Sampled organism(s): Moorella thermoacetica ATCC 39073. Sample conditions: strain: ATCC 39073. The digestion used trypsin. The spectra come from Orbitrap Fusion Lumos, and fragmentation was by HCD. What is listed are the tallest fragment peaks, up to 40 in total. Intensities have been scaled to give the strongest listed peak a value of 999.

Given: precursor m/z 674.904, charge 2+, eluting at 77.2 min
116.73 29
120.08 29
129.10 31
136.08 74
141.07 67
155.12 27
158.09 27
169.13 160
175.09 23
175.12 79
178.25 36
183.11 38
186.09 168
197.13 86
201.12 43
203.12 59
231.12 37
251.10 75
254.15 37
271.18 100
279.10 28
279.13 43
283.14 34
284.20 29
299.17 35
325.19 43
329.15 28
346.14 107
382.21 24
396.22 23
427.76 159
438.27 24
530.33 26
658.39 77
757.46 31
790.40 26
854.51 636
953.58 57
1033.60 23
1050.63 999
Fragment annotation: y1 175.12, y4 530.33, y5 658.39, y6 757.46, y7 854.51, y7++ 427.76, y8 953.58, y9 1050.63, b3 186.09, b4 299.17, b5 396.22, y9-NH3 1033.60, a3 158.09, a4 271.18, int. PV-CO 169.13, int. PV 197.13, int. PVQ 325.19, int. PVQI 438.27
Peptide: GGALPVPVQIIER
Confidence: firm
Next best: nothing close
Elemental formula: C61H105N17O17; Calculated monoisotopic mass: 1347.7874 Da; Matched intensity: 75%; Bonds covered: 8 of 12; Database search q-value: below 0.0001; Observed mass: 1347.793 Da